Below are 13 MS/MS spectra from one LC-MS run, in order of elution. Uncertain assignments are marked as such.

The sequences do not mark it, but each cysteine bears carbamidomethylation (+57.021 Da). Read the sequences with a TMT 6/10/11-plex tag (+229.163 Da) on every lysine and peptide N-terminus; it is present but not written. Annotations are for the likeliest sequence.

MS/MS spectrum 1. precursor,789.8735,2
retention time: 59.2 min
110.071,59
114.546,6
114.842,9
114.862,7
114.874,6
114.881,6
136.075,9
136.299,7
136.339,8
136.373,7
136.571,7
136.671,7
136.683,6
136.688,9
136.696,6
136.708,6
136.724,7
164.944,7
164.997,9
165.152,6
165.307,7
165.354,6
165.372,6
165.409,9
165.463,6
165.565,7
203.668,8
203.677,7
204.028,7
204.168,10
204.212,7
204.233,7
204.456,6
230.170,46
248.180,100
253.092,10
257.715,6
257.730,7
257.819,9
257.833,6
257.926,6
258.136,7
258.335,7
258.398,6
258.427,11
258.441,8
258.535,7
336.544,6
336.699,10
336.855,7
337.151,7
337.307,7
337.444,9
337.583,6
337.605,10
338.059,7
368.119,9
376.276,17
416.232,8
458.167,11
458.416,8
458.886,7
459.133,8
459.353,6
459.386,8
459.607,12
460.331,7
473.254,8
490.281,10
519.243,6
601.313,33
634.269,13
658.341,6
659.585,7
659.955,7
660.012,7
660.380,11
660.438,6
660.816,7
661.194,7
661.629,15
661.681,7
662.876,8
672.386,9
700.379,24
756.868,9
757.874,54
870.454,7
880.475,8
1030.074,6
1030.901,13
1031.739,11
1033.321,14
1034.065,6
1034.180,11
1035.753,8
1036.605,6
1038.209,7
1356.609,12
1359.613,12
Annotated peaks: nothing assigned
Possible peptides: unassigned
Precursor neutral mass: 1577.732 Da

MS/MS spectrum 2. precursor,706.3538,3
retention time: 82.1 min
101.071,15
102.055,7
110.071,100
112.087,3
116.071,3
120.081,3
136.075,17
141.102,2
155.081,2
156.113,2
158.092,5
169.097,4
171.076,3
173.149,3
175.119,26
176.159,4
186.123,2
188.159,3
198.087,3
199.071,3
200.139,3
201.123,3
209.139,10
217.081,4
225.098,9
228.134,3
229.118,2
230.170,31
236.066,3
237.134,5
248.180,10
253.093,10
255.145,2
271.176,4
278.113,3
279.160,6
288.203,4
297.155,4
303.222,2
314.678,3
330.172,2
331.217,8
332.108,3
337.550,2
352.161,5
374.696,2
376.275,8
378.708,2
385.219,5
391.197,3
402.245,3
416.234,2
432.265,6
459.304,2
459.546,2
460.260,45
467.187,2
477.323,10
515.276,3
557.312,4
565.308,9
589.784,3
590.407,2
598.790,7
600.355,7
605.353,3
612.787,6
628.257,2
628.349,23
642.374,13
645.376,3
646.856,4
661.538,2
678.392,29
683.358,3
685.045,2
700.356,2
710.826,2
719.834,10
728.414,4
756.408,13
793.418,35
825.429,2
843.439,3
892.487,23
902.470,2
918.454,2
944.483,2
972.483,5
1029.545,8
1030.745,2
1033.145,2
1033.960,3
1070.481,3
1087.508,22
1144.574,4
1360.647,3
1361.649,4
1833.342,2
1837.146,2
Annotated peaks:
y1 +R 175.12
y2 +L 288.20
y3 +N 402.25
y4 +Y 565.31
y5 +I 678.39
y6 +D 793.42
y7 +V 892.49
y8 +H 1029.55
y8++ 515.28
y9 +D 1144.57
y11 +SE 1360.65
b1 +T 331.22
b2 +E 460.26
b3 +P 557.31
b4 +A 628.35
b5 +Q 756.41
b6 +S 843.44
b7 +E 972.48
b8 +D 1087.51
b9++ +H 612.79
b11++ +VD 719.83
y1-NH3 158.09
y2-NH3 271.18
y3-NH3 385.22
b6-H2O 825.43
b8-NH3 1070.48
b11-H2O++ 710.83
a1 303.22
a2 432.27
a4 600.36
a5 728.41
a7 944.48
PA-CO internal 141.10
PA internal 169.10
SE-H2O internal 199.07
NL-CO internal 200.14
DI-CO internal 201.12
HV-CO internal 209.14
SE internal 217.08
DH-CO internal 225.10
NL internal 228.13
DI internal 229.12
HV internal 237.13
DH internal 253.09
YN internal 278.11
PAQ internal 297.16
SED internal 332.11
DHV internal 352.16
IYN internal 391.20
DHVD internal 467.19
PAQSED internal 628.26
imm. Q 101.07
imm. E 102.06
imm. H 110.07
imm. R-NH3 112.09
imm. Y 136.08
cleaved tag 230.17
y11 M+1 1361.65
Possible peptides:
1) TEPAQSEDHVDIYNLR as its M+1 isotope, firm, 99%
Share of listed intensity explained: 80%
Precursor neutral mass: 2116.040 Da (M+1 peak)

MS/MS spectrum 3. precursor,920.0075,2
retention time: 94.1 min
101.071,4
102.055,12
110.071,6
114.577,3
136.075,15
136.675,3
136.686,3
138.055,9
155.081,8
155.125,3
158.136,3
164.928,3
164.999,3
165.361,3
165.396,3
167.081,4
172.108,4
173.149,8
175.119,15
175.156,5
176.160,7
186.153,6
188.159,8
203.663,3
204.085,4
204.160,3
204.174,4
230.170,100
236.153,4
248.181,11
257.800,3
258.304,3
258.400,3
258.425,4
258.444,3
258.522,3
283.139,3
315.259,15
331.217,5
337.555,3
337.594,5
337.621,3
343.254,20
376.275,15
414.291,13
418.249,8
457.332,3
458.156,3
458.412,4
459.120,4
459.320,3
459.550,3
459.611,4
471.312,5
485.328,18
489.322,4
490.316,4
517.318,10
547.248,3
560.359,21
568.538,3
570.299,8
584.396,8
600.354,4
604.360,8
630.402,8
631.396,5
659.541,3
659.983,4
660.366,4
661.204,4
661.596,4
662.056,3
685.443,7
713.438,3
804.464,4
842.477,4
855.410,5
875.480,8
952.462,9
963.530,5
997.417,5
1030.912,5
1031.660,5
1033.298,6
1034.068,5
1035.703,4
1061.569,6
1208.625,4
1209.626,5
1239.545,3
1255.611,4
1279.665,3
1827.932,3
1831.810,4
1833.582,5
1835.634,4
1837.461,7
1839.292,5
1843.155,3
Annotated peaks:
y1 +K 376.28
y3 +PS 560.36
y4 +A 631.40
y9 1209.63
b1 +T 331.22
b2 +S 418.25
b3 +V 517.32
b4 +I 630.40
b8 1061.57
b9 +F 1208.63
b10 +A 1279.67
a3 489.32
imm. Q 101.07
imm. E 102.06
cleaved tag 230.17
Possible peptides:
1) TSVISQSEFAPSK, fair, 65%
2) something unlisted, speculative, 35%
Precursor neutral mass: 1838.000 Da

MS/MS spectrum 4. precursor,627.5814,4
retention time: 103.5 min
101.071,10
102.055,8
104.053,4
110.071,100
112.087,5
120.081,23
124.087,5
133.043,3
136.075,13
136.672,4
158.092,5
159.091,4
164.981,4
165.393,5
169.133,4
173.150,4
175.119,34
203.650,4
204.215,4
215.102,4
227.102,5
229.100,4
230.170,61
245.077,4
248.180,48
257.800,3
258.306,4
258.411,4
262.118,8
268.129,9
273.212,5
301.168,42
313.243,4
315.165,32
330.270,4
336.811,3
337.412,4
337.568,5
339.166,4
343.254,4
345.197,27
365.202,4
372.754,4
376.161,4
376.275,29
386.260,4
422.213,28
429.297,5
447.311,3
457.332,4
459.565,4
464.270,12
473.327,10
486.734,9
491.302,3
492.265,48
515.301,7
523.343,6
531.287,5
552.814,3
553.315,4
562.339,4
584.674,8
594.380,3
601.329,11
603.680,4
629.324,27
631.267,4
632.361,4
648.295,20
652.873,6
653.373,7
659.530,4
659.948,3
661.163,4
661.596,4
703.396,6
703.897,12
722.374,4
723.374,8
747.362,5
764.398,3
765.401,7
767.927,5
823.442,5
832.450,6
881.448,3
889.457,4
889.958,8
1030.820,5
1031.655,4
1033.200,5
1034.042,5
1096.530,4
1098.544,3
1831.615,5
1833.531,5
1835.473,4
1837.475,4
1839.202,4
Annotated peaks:
y1 +R 175.12
y5 648.30
y6 +V 747.36
y7++ +K 552.81
y9++ +TV 652.87
y10++ +T 703.40
y13++ +DEQ 889.46
b1 +D 345.20
b2 +F 492.27
b3 +H 629.32
b3++ 315.17
b5++ +VD 422.21
b6++ +E 486.73
y1-NH3 158.09
y5-NH3 631.27
a2 464.27
a3 601.33
VD internal 215.10
PM internal 229.10
DE internal 245.08
VK internal 457.33
imm. Q 101.07
imm. E 102.06
imm. M 104.05
imm. H 110.07
imm. R-NH3 112.09
imm. F 120.08
cleaved tag 230.17
y7++ M+1 553.32
y9++ M+1 653.37
y10++ M+1 703.90
y13++ M+1 889.96
Possible peptides:
1) DFHVDEQTTVKVPMMNR as its M+2 isotope, firm, 99%
Share of listed intensity explained: 56%
Precursor neutral mass: 2506.296 Da (M+2 peak)

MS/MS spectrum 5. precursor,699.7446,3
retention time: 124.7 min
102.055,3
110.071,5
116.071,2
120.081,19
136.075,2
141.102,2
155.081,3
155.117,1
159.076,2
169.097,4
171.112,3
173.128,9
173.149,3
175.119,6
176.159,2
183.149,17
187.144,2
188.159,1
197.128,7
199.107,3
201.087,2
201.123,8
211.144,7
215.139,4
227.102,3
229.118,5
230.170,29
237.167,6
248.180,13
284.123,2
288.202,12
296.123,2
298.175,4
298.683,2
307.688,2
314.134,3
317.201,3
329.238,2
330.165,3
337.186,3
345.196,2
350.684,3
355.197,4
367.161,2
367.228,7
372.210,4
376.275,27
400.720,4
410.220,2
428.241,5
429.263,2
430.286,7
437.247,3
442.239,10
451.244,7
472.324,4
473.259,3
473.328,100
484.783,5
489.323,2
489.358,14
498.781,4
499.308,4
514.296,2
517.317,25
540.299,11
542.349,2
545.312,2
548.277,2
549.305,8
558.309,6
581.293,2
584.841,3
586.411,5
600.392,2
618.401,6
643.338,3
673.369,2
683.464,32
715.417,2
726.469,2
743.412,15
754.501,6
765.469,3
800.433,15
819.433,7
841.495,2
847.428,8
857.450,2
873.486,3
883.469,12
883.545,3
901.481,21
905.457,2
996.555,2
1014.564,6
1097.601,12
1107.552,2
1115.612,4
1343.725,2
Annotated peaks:
y1 +K 376.28
y2 +P 473.33
y2++ 237.17
y3 +L 586.41
y4 +P 683.46
y5 +A 754.50
y6 +E 883.55
b1 +S 317.20
b2 +L 430.29
b3 +S 517.32
b5 +PE 743.41
b6 +G 800.43
b7 +T 901.48
b8 +L 1014.56
b9 +T 1115.61
b11 +VE 1343.73
b3-H2O 499.31
b7-H2O 883.47
b8-H2O 996.56
b9-H2O 1097.60
a3 489.32
a5 715.42
a7 873.49
AP-CO internal 141.10
GT internal 159.08
AP internal 169.10
LS-CO internal 173.13
PL-CO internal 183.15
TL-CO internal 187.14
TL-H2O internal 197.13
PE-CO internal 199.11
EA internal 201.09
LS internal 201.12
PL internal 211.14
TL internal 215.14
PE internal 227.10
VE internal 229.12
PEG internal 284.12
SPE-H2O internal 296.12
LSP internal 298.18
SPE internal 314.13
TVE internal 330.17
imm. E 102.06
cleaved tag 230.17
Possible peptides:
1) SLSPEGTLTVEAPLPK, firm, 99%
Share of listed intensity explained: 64%
Precursor neutral mass: 2096.212 Da
Peptide ends: one end was not made by the enzyme

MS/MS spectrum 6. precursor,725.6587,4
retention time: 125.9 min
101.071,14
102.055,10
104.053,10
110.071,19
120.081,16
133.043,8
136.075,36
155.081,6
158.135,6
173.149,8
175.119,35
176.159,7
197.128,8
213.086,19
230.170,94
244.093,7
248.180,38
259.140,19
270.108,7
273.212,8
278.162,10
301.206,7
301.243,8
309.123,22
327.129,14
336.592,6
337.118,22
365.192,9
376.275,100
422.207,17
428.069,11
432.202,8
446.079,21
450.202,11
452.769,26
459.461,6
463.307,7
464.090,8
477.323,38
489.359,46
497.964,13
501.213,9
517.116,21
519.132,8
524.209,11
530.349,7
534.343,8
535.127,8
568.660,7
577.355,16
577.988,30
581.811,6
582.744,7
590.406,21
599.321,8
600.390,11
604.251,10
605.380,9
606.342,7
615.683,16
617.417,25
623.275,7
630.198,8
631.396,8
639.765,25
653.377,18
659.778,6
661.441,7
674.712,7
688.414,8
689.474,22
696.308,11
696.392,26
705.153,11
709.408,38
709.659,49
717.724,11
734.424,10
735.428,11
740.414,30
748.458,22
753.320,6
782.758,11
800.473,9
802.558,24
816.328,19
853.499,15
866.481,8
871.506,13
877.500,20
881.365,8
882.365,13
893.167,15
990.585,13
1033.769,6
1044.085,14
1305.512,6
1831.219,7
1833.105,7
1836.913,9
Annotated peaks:
y1 +K 376.28
y2 +L 489.36
y3 +Q 617.42
y4 +M 748.46
y5 +E 877.50
y6 +L 990.59
b1 +A 301.21
b4++ +MKD 452.77
b6++ +EE 581.81
b9+++ +KM[+15.9949]E 599.32
b11+++ +IL 674.71
b12+++ +E 717.72
y3-NH3 600.39
a1 273.21
p-CH4SO++++ 709.41
imm. Q 101.07
imm. E 102.06
imm. M 104.05
cleaved tag 230.17
p-CH4SO++++ M+1 709.66
Possible peptides:
1) AMKDEEKM[+15.9949]EILEMQLK as its M+1 isotope, firm, 98%
Share of listed intensity explained: 33%
Precursor neutral mass: 2898.606 Da (M+1 peak)

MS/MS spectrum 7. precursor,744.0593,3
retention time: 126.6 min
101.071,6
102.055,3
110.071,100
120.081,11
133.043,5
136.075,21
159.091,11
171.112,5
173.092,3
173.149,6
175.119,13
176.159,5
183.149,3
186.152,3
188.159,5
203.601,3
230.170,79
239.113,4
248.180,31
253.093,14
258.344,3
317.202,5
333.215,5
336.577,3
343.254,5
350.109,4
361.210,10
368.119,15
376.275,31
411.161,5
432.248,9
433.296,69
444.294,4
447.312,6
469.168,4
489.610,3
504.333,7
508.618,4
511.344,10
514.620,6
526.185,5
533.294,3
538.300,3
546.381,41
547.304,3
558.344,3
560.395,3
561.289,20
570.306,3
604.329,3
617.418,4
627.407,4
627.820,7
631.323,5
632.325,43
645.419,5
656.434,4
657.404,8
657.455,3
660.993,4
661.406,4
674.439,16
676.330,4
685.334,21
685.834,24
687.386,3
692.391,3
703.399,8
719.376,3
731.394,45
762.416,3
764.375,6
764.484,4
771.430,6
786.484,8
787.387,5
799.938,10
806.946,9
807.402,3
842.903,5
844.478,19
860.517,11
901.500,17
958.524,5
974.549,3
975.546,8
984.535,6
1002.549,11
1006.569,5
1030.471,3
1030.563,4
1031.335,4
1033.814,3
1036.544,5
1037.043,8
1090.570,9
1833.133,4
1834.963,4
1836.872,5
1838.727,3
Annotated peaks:
y1 +K 376.28
y2 +G 433.30
y3 +I 546.38
y4 +Q 674.44
y5 +W 860.52
y6 +D 975.55
y7 +D 1090.57
b1 +M 361.21
b2 +A 432.25
b3 +E 561.29
b4 +A 632.33
b5 +V 731.39
b6 +L 844.48
b7 +G 901.50
b8 +T 1002.55
b9++ +H 570.31
b10++ +D 627.82
b11++ +D 685.33
y6-NH3 958.52
b8-H2O 984.54
b11-H2O++ 676.33
b15-NH3 1836.87
a1 333.22
a3 533.29
a4 604.33
a5 703.40
a8 974.55
AV internal 171.11
TH internal 239.11
HD internal 253.09
HDD internal 368.12
GTHD internal 411.16
THDD internal 469.17
imm. Q 101.07
imm. E 102.06
imm. H 110.07
imm. W 159.09
cleaved tag 230.17
b11++ M+1 685.83
Possible peptides:
1) MAEAVLGTHDDWQIGK as its M+1 isotope, firm, 99%
Share of listed intensity explained: 67%
Precursor neutral mass: 2229.156 Da (M+1 peak)

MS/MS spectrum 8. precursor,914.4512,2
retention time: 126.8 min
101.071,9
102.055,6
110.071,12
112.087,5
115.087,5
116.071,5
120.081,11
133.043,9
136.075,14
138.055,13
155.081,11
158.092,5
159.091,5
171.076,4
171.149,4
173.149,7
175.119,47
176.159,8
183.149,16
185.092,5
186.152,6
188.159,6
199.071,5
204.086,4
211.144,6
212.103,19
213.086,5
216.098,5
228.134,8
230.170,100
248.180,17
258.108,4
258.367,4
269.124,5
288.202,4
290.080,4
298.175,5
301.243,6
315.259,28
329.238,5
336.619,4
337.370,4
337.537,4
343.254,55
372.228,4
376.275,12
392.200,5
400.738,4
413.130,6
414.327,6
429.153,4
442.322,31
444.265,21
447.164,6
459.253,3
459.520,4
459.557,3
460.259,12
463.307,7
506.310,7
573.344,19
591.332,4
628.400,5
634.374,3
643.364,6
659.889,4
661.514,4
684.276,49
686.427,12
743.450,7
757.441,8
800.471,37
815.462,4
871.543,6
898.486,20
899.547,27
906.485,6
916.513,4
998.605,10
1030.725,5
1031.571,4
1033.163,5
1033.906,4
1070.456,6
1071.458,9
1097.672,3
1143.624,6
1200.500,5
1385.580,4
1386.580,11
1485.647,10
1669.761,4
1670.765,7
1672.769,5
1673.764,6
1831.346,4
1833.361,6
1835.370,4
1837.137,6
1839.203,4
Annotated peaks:
y1 +R 175.12
y5 684.28
y9 1070.46
y11 +WE 1385.58
b1 +L 343.25
b2 +V 442.32
b3 +W 628.40
b4 +E 757.44
b8 1143.62
y1-NH3 158.09
y3-NH3 447.16
a1 315.26
a2 414.33
imm. E 102.06
imm. R-NH3 112.09
imm. C(cam) 133.04
imm. Y 136.08
imm. W 159.09
cleaved tag 230.17
y9 M+1 1071.46
y11 M+1 1386.58
Possible peptides:
1) LVWEGTLDGYCER as its M+1 isotope, firm, 99%
Share of listed intensity explained: 41%
Precursor neutral mass: 1826.888 Da (M+1 peak)

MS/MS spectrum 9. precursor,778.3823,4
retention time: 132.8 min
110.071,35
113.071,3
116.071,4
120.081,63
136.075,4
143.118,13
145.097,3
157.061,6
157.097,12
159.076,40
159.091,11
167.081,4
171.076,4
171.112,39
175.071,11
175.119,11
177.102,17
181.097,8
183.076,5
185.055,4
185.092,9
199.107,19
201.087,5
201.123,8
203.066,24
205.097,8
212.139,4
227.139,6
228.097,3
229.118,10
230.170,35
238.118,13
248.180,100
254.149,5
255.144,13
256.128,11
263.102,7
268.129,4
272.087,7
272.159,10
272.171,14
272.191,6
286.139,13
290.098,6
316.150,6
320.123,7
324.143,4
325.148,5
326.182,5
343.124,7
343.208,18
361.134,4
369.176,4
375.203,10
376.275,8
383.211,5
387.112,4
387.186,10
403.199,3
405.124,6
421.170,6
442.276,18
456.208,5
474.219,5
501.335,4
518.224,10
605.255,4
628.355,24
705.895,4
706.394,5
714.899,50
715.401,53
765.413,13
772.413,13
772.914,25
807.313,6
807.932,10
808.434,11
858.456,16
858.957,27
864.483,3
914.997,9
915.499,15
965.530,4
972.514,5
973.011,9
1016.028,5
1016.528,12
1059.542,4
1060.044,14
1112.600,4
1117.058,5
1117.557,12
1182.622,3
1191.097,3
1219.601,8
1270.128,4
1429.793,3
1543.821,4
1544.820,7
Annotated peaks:
y1 +R 175.12
y2 +P 272.17
y3 +A 343.21
y4 +V 442.28
y5 +W 628.36
y6 +H 765.41
y6++ 383.21
y7 +V 864.48
y8 +T 965.53
y9 +F 1112.60
y2-NH3 255.14
y3-NH3 326.18
PTG-H2O internal 238.12
PTG internal 256.13
DSS-H2O internal 272.09
GLD internal 286.14
DSS internal 290.10
LDS internal 316.15
GFD internal 320.12
PTGF internal 403.20
DSSD internal 405.12
TGFD internal 421.17
PTGFD internal 518.22
PTGFDS internal 605.26
imm. H 110.07
imm. F 120.08
imm. W 159.09
cleaved tag 230.17
Possible peptides:
1) TGLDSPTGFDSSDITAN[+0.9840]SFTVHWVAPR as its M+2 isotope, fair, 80%
2) TGLDSPTGFDSSDITANSFTVHWVAPR as its M+3 isotope, speculative, 10%
The extra dalton could be deamidation or an isotope peak.
Precursor neutral mass: 3109.500 Da (M+2 peak)

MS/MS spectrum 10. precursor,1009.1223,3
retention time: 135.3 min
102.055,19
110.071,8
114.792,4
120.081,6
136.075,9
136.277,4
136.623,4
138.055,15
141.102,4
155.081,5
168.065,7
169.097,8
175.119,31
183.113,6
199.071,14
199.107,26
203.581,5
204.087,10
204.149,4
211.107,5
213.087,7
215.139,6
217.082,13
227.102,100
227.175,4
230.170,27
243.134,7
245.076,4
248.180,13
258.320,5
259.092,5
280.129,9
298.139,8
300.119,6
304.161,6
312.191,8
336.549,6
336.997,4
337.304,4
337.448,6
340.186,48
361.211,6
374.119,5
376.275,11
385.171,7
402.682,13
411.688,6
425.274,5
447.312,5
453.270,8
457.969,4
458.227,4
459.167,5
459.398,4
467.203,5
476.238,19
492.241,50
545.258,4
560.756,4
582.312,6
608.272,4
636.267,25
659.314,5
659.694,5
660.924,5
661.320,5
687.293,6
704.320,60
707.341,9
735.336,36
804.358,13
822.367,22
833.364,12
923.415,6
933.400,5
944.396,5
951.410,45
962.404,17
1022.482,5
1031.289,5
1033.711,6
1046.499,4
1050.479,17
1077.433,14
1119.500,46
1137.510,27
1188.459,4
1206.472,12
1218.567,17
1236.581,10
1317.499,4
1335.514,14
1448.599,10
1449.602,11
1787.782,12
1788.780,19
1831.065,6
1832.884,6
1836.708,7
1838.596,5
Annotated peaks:
y1 +R 175.12
y2 +E 304.16
y4 +ST 492.24
y6 +PD 704.32
y7 +E 833.36
y8 +E 962.40
y9 +D 1077.43
y10 +E 1206.47
y11 +E 1335.51
y12 +L 1448.60
y15 +PEI 1787.78
b1 +M 361.21
b2 +D 476.24
b3 +C 636.27
b4 +V 735.34
b5 +S 822.37
b6 +E 951.41
b7 +V 1050.48
b8 +S 1137.51
b9 +V 1236.58
y6-NH3 687.29
y8-H2O 944.40
y10-H2O 1188.46
y11-H2O 1317.50
b2-H2O 458.23
b5-H2O 804.36
b6-H2O 933.40
b8-H2O 1119.50
b9-H2O 1218.57
a3 608.27
a4 707.34
a6 923.42
a7 1022.48
SE-H2O internal 199.07
PE-CO internal 199.11
PD internal 213.09
EI-CO internal 215.14
SE internal 217.08
PE internal 227.10
IL internal 227.18
EI internal 243.13
ED internal 245.08
EE internal 259.09
PDS internal 300.12
PEI internal 340.19
EED internal 374.12
PEIL internal 453.27
PEILE internal 582.31
imm. E 102.06
cleaved tag 230.17
y12 M+1 1449.60
y15 M+1 1788.78
Possible peptides:
1) MDCVSEVSVPEILEEDEEPDSTER as its M+2 isotope, firm, 99%
Share of listed intensity explained: 75%
Precursor neutral mass: 3024.345 Da (M+2 peak)

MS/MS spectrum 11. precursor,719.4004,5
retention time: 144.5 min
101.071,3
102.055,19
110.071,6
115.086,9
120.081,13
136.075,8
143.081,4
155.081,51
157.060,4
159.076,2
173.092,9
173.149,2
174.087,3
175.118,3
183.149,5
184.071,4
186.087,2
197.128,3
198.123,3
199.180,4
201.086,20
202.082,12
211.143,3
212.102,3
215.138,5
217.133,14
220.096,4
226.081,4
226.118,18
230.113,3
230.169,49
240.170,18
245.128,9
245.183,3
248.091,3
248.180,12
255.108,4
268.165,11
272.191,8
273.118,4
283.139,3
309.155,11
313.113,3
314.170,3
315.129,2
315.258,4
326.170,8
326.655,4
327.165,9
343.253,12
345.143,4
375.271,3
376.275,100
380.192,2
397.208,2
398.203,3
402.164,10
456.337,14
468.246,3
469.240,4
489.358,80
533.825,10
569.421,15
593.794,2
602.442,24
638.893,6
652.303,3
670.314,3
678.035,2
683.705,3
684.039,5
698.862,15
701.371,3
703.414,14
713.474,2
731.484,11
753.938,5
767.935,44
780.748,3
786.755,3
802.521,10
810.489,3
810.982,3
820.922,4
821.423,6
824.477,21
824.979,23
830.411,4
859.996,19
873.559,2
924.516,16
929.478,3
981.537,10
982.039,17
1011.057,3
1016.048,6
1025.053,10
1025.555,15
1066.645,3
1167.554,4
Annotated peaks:
y1 +K 376.28
y2 +L 489.36
y2++ 245.18
y3 +L 602.44
y4 +E 731.48
y5 +A 802.52
y6 +A 873.56
b1 +L 343.25
b2 +L 456.34
b3 +I 569.42
b7 1066.65
b7++ 533.83
b9++ +PL 638.89
b10++ +E 703.41
b11++ +E 767.94
b12++ +I 824.48
b13++ +A 860.00
b14++ +E 924.52
b15++ +N 981.54
b16++ +S 1025.05
y4-H2O 713.47
b16-H2O++ 1016.05
a1 315.26
AA-CO internal 115.09
AA internal 143.08
TA-H2O internal 155.08
SA internal 159.08
TA internal 173.09
NS-CO internal 174.09
IP-CO internal 183.15
NS-H2O internal 184.07
AN internal 186.09
PQ-CO internal 198.12
AE internal 201.09
NS internal 202.08
IP internal 211.14
QT-H2O internal 212.10
PQ internal 226.12
QT internal 230.11
ANS-H2O internal 255.11
ANS internal 273.12
PQT-H2O internal 309.16
EIA internal 314.17
AEN internal 315.13
DPL internal 326.17
PQT internal 327.17
PQTA internal 398.20
PQTAA internal 469.24
imm. Q 101.07
imm. E 102.06
cleaved tag 230.17
b12++ M+1 824.98
b15++ M+1 982.04
b16++ M+1 1025.56
Possible peptides:
1) LLIPERDPLEEIAENSPQTAANSAAELLK as its M+2 isotope, firm, 98%
Share of listed intensity explained: 76%
Precursor neutral mass: 3591.966 Da (M+2 peak)

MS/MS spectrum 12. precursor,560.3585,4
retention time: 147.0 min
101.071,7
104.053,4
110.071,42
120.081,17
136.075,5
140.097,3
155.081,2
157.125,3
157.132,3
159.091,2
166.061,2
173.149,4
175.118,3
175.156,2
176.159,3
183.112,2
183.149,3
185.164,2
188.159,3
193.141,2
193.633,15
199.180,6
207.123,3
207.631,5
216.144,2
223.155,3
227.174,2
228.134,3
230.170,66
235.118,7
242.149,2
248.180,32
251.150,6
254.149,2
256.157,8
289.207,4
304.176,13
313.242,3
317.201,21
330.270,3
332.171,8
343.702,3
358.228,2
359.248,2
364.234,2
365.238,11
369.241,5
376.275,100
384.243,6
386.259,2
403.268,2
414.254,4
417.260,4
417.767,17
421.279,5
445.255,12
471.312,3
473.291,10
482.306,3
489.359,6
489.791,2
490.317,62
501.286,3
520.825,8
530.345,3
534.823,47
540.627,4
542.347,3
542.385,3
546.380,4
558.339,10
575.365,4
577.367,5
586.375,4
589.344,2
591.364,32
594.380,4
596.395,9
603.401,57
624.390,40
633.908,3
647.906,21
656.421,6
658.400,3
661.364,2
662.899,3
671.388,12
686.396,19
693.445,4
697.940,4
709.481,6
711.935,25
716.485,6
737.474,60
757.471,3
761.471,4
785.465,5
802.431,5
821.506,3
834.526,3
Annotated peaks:
y1 +K 376.28
y2 +N 490.32
y3 +L 603.40
y4 +I 716.49
b1 +S 317.20
b2 +P 414.25
b4 +PI 624.39
b5 +L 737.47
b6 +P 834.53
b8++ +PH 534.82
b9++ +L 591.36
b10++ +L 647.91
b11++ +Q 711.94
b12++ +V 761.47
y1-NH3 359.25
y2-NH3 473.29
y3-NH3 586.38
a1 289.21
a2 386.26
a4 596.40
a5 709.48
IL-CO internal 199.18
PH-CO internal 207.12
HL-CO internal 223.16
IL internal 227.17
QV internal 228.13
PH internal 235.12
LQ internal 242.15
HL internal 251.15
PPH internal 332.17
HLL internal 364.23
PPIL internal 421.28
LPPH internal 445.26
PPHLL internal 558.34
PHLLQ internal 589.34
PPHLLQ internal 686.40
imm. Q 101.07
imm. H 110.07
cleaved tag 230.17
Possible peptides:
1) SPPILPPHLLQVILNK as its M+1 isotope, firm, 99%
Share of listed intensity explained: 70%
Precursor neutral mass: 2237.405 Da (M+1 peak)

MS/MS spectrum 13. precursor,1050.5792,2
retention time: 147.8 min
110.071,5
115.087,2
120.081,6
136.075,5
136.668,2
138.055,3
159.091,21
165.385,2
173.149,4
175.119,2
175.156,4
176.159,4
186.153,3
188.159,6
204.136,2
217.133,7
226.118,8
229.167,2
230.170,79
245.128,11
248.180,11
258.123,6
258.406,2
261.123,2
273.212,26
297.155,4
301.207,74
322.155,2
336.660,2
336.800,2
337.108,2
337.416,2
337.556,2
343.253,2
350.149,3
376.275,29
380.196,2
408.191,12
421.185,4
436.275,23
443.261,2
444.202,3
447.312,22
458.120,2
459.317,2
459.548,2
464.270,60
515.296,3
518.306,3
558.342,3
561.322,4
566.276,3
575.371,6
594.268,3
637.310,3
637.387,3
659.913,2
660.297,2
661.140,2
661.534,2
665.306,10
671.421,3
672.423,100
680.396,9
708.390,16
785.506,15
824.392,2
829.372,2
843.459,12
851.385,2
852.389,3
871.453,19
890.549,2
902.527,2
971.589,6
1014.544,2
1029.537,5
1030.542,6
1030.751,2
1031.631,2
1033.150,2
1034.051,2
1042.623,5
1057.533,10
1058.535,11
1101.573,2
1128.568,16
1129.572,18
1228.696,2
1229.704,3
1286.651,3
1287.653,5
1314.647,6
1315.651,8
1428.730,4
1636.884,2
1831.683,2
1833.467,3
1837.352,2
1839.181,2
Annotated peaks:
y1 +K 376.28
y2 +A 447.31
y3 +Q 575.37
y4 +P 672.42
y5 +L 785.51
y6 +W 971.59
y7 +A 1042.62
y8 +W 1228.70
b1 +A 301.21
b2 +Y 464.27
b3 +P 561.32
b4 +F 708.39
b5 +Y 871.45
b6 +W 1057.53
b7 +A 1128.57
b8 +W 1314.65
y3-NH3 558.34
a1 273.21
a2 436.28
a4 680.40
a5 843.46
a6 1029.54
a8 1286.65
PF-CO internal 217.13
PQ internal 226.12
PF internal 245.13
WA internal 258.12
YP internal 261.12
PQA internal 297.16
YW-CO internal 322.16
YW internal 350.15
YPF internal 408.19
YWA internal 421.19
WAW internal 444.20
PFYW internal 594.27
PFYWA internal 665.31
PFYWAW internal 851.39
imm. F 120.08
imm. Y 136.08
imm. W 159.09
cleaved tag 230.17
PFYWAW internal M+1 852.39
a6 M+1 1030.54
b6 M+1 1058.54
b7 M+1 1129.57
y8 M+1 1229.70
a8 M+1 1287.65
b8 M+1 1315.65
Possible peptides:
1) AYPFYWAWLPQAK as its M+1 isotope, firm, 99%
Share of listed intensity explained: 84%
Precursor neutral mass: 2099.144 Da (M+1 peak)

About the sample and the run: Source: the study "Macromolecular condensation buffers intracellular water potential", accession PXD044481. The biological material was derived from Mus musculus. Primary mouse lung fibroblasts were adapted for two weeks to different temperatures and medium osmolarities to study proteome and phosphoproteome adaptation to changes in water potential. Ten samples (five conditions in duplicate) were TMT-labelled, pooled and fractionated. Sample conditions: material: primary lung fibroblasts; tmt channels: control, hypoosmotic, hyperosmotic, low temperature, high temperature (duplicates) mixed in one run. Proteins were proteolysed with trypsin. Instrument: Q Exactive, HCD.